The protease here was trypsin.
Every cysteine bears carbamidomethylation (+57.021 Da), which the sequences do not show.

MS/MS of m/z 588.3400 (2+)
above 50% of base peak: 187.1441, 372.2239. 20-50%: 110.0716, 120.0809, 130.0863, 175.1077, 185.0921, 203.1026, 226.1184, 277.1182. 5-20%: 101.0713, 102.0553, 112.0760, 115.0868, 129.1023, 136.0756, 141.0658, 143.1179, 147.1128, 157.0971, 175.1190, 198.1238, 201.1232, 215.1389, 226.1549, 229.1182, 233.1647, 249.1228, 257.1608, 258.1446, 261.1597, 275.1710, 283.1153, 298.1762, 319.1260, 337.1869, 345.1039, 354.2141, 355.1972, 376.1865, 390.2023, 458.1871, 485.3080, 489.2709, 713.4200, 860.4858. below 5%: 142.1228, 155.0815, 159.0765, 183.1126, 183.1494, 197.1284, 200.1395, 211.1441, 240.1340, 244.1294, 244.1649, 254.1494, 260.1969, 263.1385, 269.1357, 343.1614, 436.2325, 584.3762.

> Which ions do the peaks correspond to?
y(3)	372.2239
internal TI-CO	187.1441
internal PQ	226.1184
y(1)-NH3	130.0863
Imm-F	120.0809
a(2)	175.1077
b(2)-H2O	185.0921
b(2)	203.1026
internal FE	277.1182
y(1)-H2O	129.1023
y(1)	147.1128
y(7)	860.4858
internal FEV	376.1865
y(4)	485.3080
internal IF-CO	233.1647
Imm-Q	101.0713
b(3)-H2O	298.1762
y(2)-NH3	258.1446
internal TI	215.1389
y(6)	713.4200
internal IF	261.1597
y(2)	275.1710
internal IFE	390.2023
internal PQ-CO	198.1238
internal EV-CO	201.1232
internal FE-CO	249.1228
Imm-E	102.0553
y(2)-H2O	257.1608
internal EV	229.1182
y(3)-H2O	354.2141
internal IFEV	489.2709
y(3)-NH3	355.1972
y(5)	584.3762
internal LP-CO	183.1494
internal TI-H2O	197.1284
internal LP	211.1441

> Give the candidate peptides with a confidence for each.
{"TTIFEVLPQK": "99%"}

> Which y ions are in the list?
y1, y2, y3, y4, y5, y6 and y7.